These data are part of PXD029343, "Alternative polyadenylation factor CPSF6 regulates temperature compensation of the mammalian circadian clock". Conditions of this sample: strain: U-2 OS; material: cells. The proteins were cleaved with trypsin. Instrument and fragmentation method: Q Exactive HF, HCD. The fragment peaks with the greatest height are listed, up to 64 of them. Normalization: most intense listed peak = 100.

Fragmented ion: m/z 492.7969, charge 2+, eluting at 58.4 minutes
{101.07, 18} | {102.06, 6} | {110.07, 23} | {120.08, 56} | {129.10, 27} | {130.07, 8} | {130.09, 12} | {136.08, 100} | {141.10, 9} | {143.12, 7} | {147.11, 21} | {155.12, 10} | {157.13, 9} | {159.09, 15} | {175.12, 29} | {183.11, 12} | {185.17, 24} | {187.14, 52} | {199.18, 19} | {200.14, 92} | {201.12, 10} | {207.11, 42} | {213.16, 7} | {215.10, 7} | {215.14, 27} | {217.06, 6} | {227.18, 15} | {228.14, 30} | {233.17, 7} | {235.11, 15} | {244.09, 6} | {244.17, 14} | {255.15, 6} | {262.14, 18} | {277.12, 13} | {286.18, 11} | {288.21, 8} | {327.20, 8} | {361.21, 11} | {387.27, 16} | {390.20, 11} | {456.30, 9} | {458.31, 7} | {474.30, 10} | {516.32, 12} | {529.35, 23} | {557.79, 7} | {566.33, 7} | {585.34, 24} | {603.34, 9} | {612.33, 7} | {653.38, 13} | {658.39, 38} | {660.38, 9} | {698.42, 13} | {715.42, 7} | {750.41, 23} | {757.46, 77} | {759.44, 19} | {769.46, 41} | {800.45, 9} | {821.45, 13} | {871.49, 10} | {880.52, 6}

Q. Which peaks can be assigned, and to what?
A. {"175.12": "y1", "288.21": "y2", "529.35": "y5", "757.46": "y7", "228.14": "b2", "200.14": "a2"}

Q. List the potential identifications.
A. {"LNLDLAGLR": "95%"}
Probable second peptide in the scan: M(+15.99)NVDQAFHELVR, 3+, precursor 492.24. Ions: y3 387.27, y4 516.32, y5 653.38, y6 800.45, y7 871.49